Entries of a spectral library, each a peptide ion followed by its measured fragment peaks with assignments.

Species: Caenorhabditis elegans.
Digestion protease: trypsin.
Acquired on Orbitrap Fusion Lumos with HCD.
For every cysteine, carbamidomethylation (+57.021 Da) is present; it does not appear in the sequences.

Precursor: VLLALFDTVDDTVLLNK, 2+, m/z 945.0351
113.217: 8
115.973: 7
117.654: 10
120.081: 13 "imm F"
129.102: 15 "y1-H2O"
148.071: 34
169.881: 10
178.247: 18
185.129: 18 "int. LA"
185.165: 46 "a2"
200.108: 12
211.145: 15
213.160: 100 "b2"
227.177: 15 "int. LL"
228.177: 11
234.366: 11
261.158: 37 "y2"
266.467: 12
284.198: 25
298.214: 43 "int. LLA"
311.559: 11
326.246: 72 "b3"
369.287: 28 "a4"
374.240: 33 "y3"
397.282: 60 "b4"
406.678: 11
487.325: 33 "y4"
526.258: 14
544.353: 15
728.312: 15
802.461: 16 "y7"
804.451: 20
845.390: 16
914.388: 15
917.496: 42 "y8"
1016.552: 25 "y9"
1066.099: 15
1117.617: 30 "y10"
1214.609: 17 "y11-H2O"
1215.690: 15
1232.627: 57 "y11"
1379.718: 70 "y12"
1436.617: 14
1492.787: 26 "y13"
1564.833: 18
Confidence: almost certain

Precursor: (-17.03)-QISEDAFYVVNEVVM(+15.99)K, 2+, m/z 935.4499
120.081: 9 "imm F"
129.103: 7 "y1-H2O"
136.076: 8 "imm Y"
147.113: 9 "y1"
159.092: 18
173.129: 8 "int. IS-CO"
175.120: 8
178.250: 18
186.161: 6
197.129: 7 "a2"
199.071: 19 "int. SE-H2O"
201.124: 10 "int. IS"
217.082: 24 "int. SE"
245.077: 9 "int. ED"
258.125: 8
258.334: 7
294.149: 38 "y2"
296.124: 7
312.157: 25 "b3"
314.100: 24 "int. SED-H2O"
314.136: 7
316.116: 12 "int. EDA"
329.216: 8
332.110: 65 "int. SED"
343.162: 15 "int. VNE"
385.136: 16
387.204: 8
393.219: 29 "y3"
403.148: 26 "int. SEDA"
413.206: 9 "a4"
423.190: 19 "b4-H2O"
441.200: 12 "b4"
442.230: 23 "int. VVNE"
458.240: 14
492.288: 16 "y4"
504.210: 8
527.200: 7
528.234: 10 "a5"
538.217: 20 "b5-H2O"
556.228: 93 "b5"
556.316: 9
605.303: 12
621.328: 10 "y5"
627.265: 100 "b6"
671.374: 27 "y6-CH4SO"
674.339: 40
735.369: 44 "y6"
770.444: 27 "y7-CH4SO"
774.334: 40 "b7"
776.971: 8
834.441: 54 "y7"
869.507: 29 "y8-CH4SO"
926.368: 10
933.509: 51 "y8"
937.406: 11 "b8"
1032.573: 46 "y9-CH4SO"
1096.574: 76 "y9"
1097.555: 10
1179.642: 29 "y10-CH4SO"
1231.592: 8
1232.607: 9
1243.641: 27 "y10"
1250.672: 10
1825.004: 8
Confidence: almost certain

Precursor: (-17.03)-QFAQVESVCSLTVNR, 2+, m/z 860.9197
115.055: 2
115.063: 2
129.393: 4
129.402: 3
134.390: 2
175.120: 6 "y1"
178.236: 2
178.251: 5
183.114: 3 "int. SL-H2O"
192.409: 2
200.104: 27 "int. AQ"
200.139: 3
201.126: 2 "int. SL"
211.735: 2
213.936: 2
229.118: 3 "int. VE"
231.114: 4 "a2"
241.487: 2
254.152: 6
259.112: 3 "b2"
272.137: 5 "y2-NH3"
289.163: 16 "y2"
302.152: 14 "a3"
330.147: 31 "b3"
347.174: 24 "int. FAQ"
357.179: 4 "int. QVE"
361.159: 3 "int. CSL"
388.233: 12 "y3"
430.211: 9 "a4"
458.206: 55 "b4"
458.278: 3
461.278: 3
461.375: 3
472.266: 2
489.282: 30 "y4"
497.240: 2
512.254: 8
529.280: 10 "a5"
535.518: 3
540.242: 3 "b5-NH3"
557.276: 36 "b5"
602.364: 10 "y5"
630.294: 3
686.317: 6 "b6"
689.399: 18 "y6"
755.342: 7 "b7-H2O"
773.366: 3
849.429: 68 "y7"
854.414: 8 "b8-H2O"
948.498: 22 "y8"
1017.524: 5 "y9-H2O"
1035.531: 79 "y9"
1146.563: 12 "y10-H2O"
1164.573: 100 "y10"
1227.622: 3
1246.625: 3 "y11-NH3"
1250.603: 6
1263.640: 41 "y11"
1374.664: 3 "y12-NH3"
1682.709: 4
Confidence: almost certain

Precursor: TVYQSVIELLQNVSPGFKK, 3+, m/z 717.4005
120.410: 8
136.076: 23 "imm Y"
141.889: 9
173.129: 100 "a2"
175.120: 10
177.117: 11
178.234: 18
178.251: 28
181.098: 12
201.124: 37 "b2"
216.098: 15 "int. QS"
292.129: 23 "int. YQ"
540.275: 16
576.354: 42 "y5"
599.380: 17
653.376: 37
663.389: 39 "y6"
685.325: 16
699.351: 13
736.931: 19 "y13 2+"
741.457: 26
799.482: 14
829.986: 22 "y15 2+"
876.492: 32 "y8"
894.506: 13
958.027: 14
975.542: 23 "y17 2+"
1003.549: 26
1004.553: 42 "y9"
1005.571: 13
1117.654: 25 "y10"
1230.726: 16 "y11"
1472.838: 21 "y13"
Confidence: almost certain